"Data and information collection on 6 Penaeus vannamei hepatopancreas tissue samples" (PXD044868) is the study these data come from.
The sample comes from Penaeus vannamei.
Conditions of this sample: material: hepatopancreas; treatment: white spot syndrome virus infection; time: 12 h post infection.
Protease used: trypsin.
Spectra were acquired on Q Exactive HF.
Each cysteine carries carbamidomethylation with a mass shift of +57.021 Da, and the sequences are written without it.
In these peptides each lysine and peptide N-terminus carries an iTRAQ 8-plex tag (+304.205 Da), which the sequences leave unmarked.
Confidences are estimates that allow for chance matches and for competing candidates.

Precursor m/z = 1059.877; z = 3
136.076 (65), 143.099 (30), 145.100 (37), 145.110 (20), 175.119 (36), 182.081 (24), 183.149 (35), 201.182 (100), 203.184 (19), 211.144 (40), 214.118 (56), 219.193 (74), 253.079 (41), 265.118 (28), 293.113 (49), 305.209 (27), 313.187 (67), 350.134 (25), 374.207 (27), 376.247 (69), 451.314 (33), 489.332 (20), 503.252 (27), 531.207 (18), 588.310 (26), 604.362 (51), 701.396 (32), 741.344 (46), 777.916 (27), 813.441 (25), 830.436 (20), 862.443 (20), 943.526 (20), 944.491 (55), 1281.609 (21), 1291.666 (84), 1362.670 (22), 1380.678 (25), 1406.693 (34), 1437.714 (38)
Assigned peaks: 175.119 = y(1) | 588.310 = y(6) | 701.396 = y(7) | 830.436 = y(8) | 943.526 = y(9) | 1291.666 = y(12) | 376.247 = b(1) | 489.332 = b(2) | 604.362 = b(3) | 862.443 = b(5) | 777.916 = b(8)^2 | 813.441 = b(9)^2 | 136.076 = immonium Y
Assignment: ALDEEMKEAFNNAYLELGGLGER
Certainty: 99%
PTMs: only the fixed ones
Formula: C125[13C]14H221N35[15N]2O45S
Calculated monoisotopic mass: 3176.6273 Da
Matched intensity: 33%
Bond coverage: 12 of 22
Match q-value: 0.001
Observed mass: 3176.609 Da
Order not shown by the fragments: M6-E8, F10-N11, N12-Y14, G18-E22